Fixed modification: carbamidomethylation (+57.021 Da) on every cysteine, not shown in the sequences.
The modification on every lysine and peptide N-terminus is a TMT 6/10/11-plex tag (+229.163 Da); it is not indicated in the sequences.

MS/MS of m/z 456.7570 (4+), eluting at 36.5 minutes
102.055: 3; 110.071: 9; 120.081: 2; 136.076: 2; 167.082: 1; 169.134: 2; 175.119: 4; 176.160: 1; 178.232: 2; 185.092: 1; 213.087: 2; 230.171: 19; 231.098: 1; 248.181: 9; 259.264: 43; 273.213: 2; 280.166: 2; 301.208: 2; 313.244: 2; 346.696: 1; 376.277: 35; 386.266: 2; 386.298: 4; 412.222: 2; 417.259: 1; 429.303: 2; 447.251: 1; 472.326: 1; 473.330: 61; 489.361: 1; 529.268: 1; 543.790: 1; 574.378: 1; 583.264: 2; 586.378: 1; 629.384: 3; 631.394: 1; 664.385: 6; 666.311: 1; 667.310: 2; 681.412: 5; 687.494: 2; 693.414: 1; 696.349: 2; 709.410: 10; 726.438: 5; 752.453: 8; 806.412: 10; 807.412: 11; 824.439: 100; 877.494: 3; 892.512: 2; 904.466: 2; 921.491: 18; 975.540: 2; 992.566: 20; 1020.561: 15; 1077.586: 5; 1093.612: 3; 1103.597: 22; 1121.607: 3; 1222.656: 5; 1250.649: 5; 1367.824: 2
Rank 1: RWHDPVTETPK
Estimated confidence: fairly high
Formula: C77[13C]8H132N20[15N]2O22; Monoisotopic mass: 1823.0096 Da; Cleavages seen: 8 of 10; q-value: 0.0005; Source protein: Laccase (cotA, P07788); Location: 392-402; Taxon: Bacillus subtilis; Observed mass: 1822.999 Da; Residues the ladder does not order: R1-H3
Ions assigned: immonium E (102.055) | immonium H (110.071) | DP-CO internal (185.092) | DP internal (213.087) | cleaved tag (230.171) | TE internal (231.098) | b(3)-NH3++ (346.696) | y(1) (376.277) | y(2) (473.330) | y(3) (574.378) | a(3) (681.412) | b(3) (709.410) | b(4)-NH3 (807.412) | b(4) (824.439) | b(5)-NH3 (904.466) | b(5) (921.491) | a(6) (992.566) | b(6) (1020.561) | a(7) (1093.612) | b(7)-H2O (1103.597) | b(7) (1121.607) | a(8) (1222.656) | b(8) (1250.649)

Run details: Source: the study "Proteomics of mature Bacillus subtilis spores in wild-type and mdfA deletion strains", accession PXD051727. The sample was obtained from Bacillus subtilis PY79. Protein digestion was performed with trypsin. For these measurements the instrument was Orbitrap Fusion.